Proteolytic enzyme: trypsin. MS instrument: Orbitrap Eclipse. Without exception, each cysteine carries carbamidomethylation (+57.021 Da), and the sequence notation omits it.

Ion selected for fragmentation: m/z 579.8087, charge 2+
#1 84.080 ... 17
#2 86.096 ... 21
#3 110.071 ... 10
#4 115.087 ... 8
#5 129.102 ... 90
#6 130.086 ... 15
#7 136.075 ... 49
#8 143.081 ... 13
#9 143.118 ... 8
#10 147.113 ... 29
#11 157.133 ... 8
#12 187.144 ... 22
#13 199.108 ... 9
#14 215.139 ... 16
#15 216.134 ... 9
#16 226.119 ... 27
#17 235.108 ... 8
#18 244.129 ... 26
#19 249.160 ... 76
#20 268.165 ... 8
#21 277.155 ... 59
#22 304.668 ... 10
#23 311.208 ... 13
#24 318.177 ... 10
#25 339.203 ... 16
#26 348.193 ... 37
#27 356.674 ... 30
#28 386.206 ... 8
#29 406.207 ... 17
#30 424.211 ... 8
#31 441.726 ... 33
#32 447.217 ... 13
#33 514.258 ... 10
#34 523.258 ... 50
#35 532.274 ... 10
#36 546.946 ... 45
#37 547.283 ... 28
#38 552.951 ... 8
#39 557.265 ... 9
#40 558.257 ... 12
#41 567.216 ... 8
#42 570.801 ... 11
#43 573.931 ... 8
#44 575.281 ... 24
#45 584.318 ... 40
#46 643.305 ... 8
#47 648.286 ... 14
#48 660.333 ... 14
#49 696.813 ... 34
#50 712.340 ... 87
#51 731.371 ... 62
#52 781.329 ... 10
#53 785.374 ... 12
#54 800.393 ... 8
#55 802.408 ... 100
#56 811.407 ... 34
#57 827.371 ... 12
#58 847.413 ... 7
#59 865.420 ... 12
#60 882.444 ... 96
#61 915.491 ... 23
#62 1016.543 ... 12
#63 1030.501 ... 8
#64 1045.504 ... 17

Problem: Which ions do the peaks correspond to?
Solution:
802.41  y7
129.10  y1-H2O
731.37  y6
147.11  y1
226.12  b3-H2O
244.13  b3
915.49  y8
86.10  immonium L/I
84.08  immonium K-NH3
339.20  b4-H2O
130.09  y1-NH3
660.33  y5
143.08  b2
785.37  y7-NH3
1016.54  y9
570.80  precursor-H2O²⁺
532.27  y4
514.26  y4-H2O
216.13  a3
386.21  y3-NH3
115.09  a2
643.31  y5-NH3

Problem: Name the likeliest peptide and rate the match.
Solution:
- AATLAAQEQQK - 0.99